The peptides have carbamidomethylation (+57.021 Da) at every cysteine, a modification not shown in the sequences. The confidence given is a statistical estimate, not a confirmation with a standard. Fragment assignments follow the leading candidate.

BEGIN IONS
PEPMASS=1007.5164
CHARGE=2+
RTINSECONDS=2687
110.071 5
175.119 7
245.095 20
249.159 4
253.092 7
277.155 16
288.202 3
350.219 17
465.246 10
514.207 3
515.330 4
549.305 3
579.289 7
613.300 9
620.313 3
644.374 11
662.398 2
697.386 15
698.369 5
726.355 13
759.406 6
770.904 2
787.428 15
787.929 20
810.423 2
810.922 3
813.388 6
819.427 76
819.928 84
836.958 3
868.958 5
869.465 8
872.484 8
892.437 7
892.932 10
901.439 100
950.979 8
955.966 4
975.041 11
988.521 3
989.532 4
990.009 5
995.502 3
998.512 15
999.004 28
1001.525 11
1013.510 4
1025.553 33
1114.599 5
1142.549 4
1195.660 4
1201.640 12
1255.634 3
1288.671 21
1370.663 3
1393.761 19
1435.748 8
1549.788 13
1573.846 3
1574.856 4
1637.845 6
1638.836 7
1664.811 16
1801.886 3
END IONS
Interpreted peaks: y1 = 175.119; y2 = 288.202; y4 = 515.330; y5 = 644.374; y6 = 759.406; y7 = 872.484; y8 = 1001.525; y9 = 1114.599; y10 = 1201.640; y11 = 1288.671; y12 = 1435.748; y13 = 1549.788; y14 = 1664.811; y15 = 1801.886; y15 2+ = 901.439; y16 2+ = 950.979; b3 = 350.219; b4 = 465.246; b5 = 579.289; b6 = 726.355; b7 = 813.388; b9 = 1013.510; b10 = 1142.549; b11 = 1255.634; b12 = 1370.663; y15-H2O 2+ = 892.437; y15-NH3 2+ = 892.932; b9-H2O = 995.502; precursor-H2O 2+ = 998.512; precursor-NH3 2+ = 999.004; int(HD) = 253.092; int(HDNF) = 514.207; immonium H = 110.071
Interpretation: IVHDNFSSLELDENLLR
Certainty: near certain
Modifications: none; Elemental formula: C88H140N24O30; Intensity explained: 49%; Measured neutral mass: 2013.018 Da; Order not fixed by the main ion series: N14-L15

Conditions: Spectra were acquired by HCD fragmentation. The sample consists of synthetic peptides.